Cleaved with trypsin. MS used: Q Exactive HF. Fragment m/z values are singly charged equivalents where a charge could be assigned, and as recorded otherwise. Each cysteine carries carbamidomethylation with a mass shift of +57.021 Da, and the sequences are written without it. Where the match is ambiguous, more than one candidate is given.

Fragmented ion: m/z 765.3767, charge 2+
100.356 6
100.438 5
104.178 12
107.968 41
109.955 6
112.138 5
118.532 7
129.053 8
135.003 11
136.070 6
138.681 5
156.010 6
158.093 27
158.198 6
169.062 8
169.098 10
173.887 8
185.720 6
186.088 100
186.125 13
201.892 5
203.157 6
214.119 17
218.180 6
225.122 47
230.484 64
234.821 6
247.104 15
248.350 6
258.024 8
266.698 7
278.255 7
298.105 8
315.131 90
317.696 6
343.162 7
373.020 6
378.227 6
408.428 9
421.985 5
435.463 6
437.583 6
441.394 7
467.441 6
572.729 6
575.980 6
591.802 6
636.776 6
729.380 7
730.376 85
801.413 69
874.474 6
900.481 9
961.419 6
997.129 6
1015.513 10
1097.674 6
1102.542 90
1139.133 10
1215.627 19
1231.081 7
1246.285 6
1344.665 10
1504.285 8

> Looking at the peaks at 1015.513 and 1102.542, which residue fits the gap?
The difference is 87.029, which corresponds to serine (S), residue mass 87.032.

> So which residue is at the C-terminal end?
Arginine [R].

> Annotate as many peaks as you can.
730.376: y(6)
801.413: y(7) +A
900.481: y(8) +V
1015.513: y(9) +D
1102.542: y(10) +S
1215.627: y(11) +I
1344.665: y(12) +E
186.088: b(2) +NA
315.131: b(3) +E
169.062: b(2)-17
298.105: b(3)-17
158.093: a(2)
169.098: internal AP

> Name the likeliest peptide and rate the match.
NAEISDVAPVEETR, probability 99%